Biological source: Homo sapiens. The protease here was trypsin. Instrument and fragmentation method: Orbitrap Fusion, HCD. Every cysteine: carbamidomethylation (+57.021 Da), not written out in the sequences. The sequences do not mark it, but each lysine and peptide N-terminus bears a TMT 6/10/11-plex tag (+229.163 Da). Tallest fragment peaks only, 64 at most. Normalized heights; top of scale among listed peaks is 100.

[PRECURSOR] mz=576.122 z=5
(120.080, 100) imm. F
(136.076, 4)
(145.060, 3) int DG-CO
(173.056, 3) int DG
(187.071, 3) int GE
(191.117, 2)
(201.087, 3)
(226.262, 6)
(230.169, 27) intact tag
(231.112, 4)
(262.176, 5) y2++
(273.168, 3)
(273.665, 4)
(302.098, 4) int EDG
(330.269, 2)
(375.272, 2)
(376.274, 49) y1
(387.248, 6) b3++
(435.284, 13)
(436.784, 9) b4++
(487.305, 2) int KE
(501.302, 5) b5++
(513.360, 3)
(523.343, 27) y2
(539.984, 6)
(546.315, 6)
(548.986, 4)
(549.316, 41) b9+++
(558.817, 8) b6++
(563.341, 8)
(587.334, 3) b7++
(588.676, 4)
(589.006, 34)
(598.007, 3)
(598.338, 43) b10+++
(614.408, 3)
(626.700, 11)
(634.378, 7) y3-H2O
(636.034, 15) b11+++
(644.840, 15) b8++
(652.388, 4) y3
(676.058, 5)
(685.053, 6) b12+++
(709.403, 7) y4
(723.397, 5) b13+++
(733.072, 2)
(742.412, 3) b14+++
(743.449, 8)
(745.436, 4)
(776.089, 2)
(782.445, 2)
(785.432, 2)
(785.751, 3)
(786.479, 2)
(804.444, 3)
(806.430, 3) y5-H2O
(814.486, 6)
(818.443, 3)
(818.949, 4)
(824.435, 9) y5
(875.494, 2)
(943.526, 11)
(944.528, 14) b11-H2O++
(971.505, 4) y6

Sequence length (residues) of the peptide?
17 residues long.

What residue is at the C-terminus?
Lysine (K).

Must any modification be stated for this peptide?
Yes, the peptide carries deamidation on N13.

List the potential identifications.
GKEVEDGDKFIFN[Deamidated]GEFK
Estimated confidence: 99%

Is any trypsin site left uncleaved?
Missed cleavages: 2; C-terminal to K2 and K9.